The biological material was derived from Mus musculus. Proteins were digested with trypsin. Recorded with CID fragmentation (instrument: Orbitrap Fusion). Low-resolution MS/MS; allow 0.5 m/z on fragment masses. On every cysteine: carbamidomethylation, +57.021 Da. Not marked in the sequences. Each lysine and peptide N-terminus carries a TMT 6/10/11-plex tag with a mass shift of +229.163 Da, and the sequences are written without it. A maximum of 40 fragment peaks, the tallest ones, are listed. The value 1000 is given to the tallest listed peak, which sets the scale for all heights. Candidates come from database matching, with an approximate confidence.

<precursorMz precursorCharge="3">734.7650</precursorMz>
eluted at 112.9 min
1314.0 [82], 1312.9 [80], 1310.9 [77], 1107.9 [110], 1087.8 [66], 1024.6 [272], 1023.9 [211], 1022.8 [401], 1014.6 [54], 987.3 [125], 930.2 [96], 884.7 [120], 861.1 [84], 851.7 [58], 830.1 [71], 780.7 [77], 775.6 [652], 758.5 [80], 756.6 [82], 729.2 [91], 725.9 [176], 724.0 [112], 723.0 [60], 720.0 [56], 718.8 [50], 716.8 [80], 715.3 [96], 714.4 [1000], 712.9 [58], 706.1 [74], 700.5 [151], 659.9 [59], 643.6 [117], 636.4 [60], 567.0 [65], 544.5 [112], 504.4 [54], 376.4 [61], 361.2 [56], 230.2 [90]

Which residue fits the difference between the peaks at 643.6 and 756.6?
With a residue mass of 113.1, leucine or isoleucine (L/I) matches the gap of 113.0.

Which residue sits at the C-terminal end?
Arginine [R].

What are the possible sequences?
NSLVLQWKPPVYSGR
How sure: 99%
Next best: none found

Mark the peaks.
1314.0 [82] [none], 1312.9 [80] [none], 1310.9 [77] [none], 1107.9 [110] [none], 1087.8 [66] [none], 1024.6 [272] [none], 1023.9 [211] [none], 1022.8 [401] [none], 1014.6 [54] [b14++], 987.3 [125] [none], 930.2 [96] [y14++], 884.7 [120] [b6], 861.1 [84] [b11++], 851.7 [58] [none], 830.1 [71] [y12++], 780.7 [77] [y11++], 775.6 [652] [y7], 758.5 [80] [y7-NH3], 756.6 [82] [b5], 729.2 [91] [p-H2O+++], 725.9 [176] [none], 724.0 [112] [y10++], 723.0 [60] [none], 720.0 [56] [none], 718.8 [50] [none], 716.8 [80] [none], 715.3 [96] [none], 714.4 [1000] [b8++], 712.9 [58] [none], 706.1 [74] [none], 700.5 [151] [none], 659.9 [59] [y9++], 643.6 [117] [b4], 636.4 [60] [none], 567.0 [65] [y8++], 544.5 [112] [b3], 504.4 [54] [none], 376.4 [61] [none], 361.2 [56] [none], 230.2 [90] [none]

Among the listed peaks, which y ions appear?
y7, y8, y9, y10, y11, y12 and y14.

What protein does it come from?
Myomesin-1 (Myom1, Q62234), residues 1035 to 1049.

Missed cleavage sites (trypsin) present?
Missed cleavages: none.

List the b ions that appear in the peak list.
b3, b4, b5, b6, b8, b11 and b14.